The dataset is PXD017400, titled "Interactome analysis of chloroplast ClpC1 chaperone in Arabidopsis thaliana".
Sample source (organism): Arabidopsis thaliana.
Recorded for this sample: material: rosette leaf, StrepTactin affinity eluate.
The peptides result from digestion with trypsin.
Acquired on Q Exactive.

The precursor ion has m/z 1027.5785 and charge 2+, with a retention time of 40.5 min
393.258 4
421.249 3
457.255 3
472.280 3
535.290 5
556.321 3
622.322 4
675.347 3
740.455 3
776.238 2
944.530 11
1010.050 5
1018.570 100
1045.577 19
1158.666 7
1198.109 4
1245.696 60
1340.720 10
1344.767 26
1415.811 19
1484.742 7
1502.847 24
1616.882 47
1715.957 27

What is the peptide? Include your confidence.
- QPIVNSAVSLTGFALVGGPAR - 0.99

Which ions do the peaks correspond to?
421.25 (b4-NH3), 457.26 (y5), 535.29 (b5-NH3), 556.32 (y6), 622.32 (b6-NH3), 740.46 (y8), 944.53 (y10), 1018.57 (precursor-H2O 2+), 1045.58 (y11), 1158.67 (y12), 1245.70 (y13), 1344.77 (y14), 1415.81 (y15), 1502.85 (y16), 1616.88 (y17), 1715.96 (y18)

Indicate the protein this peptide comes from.
Magnesium-chelatase subunit ChlH, chloroplastic (CHLH, Q9FNB0), residues 380 to 400 (not unique: other genes encoding it, 1).

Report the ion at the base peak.
Ion precursor-H2O 2+ is the peak at m/z 1018.570: the whole peptide after loss of water.